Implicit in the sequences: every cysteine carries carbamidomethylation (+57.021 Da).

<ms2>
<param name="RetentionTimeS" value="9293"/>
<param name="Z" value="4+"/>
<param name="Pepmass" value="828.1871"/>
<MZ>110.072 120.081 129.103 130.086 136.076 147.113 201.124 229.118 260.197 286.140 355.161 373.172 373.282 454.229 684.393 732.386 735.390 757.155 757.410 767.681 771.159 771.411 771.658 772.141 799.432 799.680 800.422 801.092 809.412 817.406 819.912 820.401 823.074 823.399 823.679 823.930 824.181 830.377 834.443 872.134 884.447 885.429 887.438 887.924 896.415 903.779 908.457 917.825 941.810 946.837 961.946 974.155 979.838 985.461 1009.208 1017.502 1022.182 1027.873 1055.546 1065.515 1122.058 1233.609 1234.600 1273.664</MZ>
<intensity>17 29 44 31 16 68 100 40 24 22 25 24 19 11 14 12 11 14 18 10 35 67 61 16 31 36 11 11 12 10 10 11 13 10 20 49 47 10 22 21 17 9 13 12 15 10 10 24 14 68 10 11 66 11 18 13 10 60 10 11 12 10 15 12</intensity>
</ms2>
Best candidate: DLGSVSHLTGYETERQRHNTALLAATDLLK (probable)
Modified residues: none | Monoisotopic mass: 3308.7113 Da | Error: +2.4 ppm | Stretches of unproven order: T9-E12, T13-R15, Q16-L22, L23-D27
Interpreted peaks: imm H at 110.072, y1-H2O at 129.103, y1-NH3 at 130.086, imm Y at 136.076, y1 at 147.113, a2 at 201.124, b2 at 229.118, y2 at 260.197, b3 at 286.140, b4-H2O at 355.161, b4 at 373.172, y3 at 373.282, b5-H2O at 454.229, y18 3+ at 684.393, y28 4+ at 771.159, y28 4+ M+1 at 771.411, y28 4+ M+2 at 771.658, y29 4+ at 799.432, y29 4+ M+1 at 799.680, b8 at 809.412, b15 2+ at 823.399, parent-H2O 4+ at 823.679, parent-NH3 4+ at 823.930, parent-NH3 4+ M+1 at 824.181, y22 3+ at 834.443, y23 3+ at 872.134, y24 3+ at 917.825, y25 3+ at 946.837, b28 3+ at 1017.502, y28 3+ at 1027.873, b22 2+ at 1233.609

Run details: Sample origin: Homo sapiens. Experimental condition: method: Q Exactive, LC-MS/MS. Proteins were proteolysed with trypsin. For these spectra the fragmentation method was HCD.